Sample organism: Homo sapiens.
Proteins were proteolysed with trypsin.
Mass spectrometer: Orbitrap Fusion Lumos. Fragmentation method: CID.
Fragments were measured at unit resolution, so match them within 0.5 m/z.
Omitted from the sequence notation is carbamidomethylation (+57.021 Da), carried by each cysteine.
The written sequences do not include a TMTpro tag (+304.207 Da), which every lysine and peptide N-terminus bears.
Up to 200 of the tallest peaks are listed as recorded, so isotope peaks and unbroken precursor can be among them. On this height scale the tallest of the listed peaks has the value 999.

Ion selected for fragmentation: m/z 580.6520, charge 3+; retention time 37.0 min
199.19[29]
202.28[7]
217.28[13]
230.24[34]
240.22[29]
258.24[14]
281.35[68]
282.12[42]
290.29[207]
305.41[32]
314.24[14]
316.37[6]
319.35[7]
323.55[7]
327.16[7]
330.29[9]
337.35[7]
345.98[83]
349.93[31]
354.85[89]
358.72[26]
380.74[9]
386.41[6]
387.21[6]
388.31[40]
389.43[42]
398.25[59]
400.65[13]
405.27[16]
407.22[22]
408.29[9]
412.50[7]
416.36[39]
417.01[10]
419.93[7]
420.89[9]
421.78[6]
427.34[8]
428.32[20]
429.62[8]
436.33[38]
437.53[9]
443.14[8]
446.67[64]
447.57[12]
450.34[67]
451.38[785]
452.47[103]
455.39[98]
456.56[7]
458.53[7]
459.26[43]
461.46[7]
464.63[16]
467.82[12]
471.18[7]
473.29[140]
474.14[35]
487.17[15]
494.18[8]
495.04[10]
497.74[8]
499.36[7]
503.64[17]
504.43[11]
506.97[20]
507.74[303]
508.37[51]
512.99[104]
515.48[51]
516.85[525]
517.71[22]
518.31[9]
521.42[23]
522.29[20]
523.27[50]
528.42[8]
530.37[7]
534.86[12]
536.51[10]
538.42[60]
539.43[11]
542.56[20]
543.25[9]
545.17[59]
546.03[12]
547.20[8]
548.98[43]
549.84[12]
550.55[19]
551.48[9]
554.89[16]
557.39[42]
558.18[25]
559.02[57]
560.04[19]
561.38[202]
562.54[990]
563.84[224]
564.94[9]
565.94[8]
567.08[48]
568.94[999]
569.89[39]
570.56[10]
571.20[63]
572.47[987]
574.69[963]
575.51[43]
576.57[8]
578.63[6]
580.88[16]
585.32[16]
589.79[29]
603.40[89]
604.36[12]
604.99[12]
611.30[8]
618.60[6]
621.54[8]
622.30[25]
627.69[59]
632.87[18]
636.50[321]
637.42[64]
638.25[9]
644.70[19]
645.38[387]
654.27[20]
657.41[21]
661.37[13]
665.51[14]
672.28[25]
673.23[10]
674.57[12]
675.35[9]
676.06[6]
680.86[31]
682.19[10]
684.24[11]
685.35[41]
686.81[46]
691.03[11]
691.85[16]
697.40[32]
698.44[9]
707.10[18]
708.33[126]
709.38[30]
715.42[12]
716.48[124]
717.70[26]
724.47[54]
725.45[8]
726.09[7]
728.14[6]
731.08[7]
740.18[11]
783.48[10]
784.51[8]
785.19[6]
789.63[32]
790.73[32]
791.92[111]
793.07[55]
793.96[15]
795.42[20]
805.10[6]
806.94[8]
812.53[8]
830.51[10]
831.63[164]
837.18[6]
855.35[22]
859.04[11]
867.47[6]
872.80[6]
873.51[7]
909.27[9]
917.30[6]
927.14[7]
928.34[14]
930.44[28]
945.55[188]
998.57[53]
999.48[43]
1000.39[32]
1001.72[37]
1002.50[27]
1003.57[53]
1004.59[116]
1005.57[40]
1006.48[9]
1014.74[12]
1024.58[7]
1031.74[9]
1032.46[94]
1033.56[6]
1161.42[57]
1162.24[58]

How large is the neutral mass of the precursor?
It is 1738.934 Da, since (m/z − 1.00728) × 3 gives that value.

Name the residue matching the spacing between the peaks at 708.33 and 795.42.
The separation is 87.09, consistent with serine (S) at residue mass 87.03.

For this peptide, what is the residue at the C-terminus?
Lysine (K)

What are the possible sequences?
PGGSLDNSEQK (99%)

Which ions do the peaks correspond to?
mz,ion
290.29,y2^2
354.85,y3^2
358.72,b5^2
451.38,y1
452.47,y1 13C
455.39,y5^2
459.26,b2
473.29,b7^2
507.74,b8-H2O^2
512.99,y6^2
516.85,b8^2
561.38,y2-H2O
572.47,b9-H2O^2
574.69,parent-H2O^3
603.40,b4
604.36,b4 13C
636.50,b10-H2O^2
645.38,b10^2
708.33,y3
709.38,y3 13C
716.48,b5
795.42,y4
831.63,b6
945.55,b7
1004.59,a8
1032.46,b8
1033.56,b8 13C

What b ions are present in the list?
b2, b4, b5, b6, b7, b8 and b10.

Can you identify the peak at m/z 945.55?
m/z 945.55 represents b7, namely the first 7 residues (PGGSLDN), charge 1+.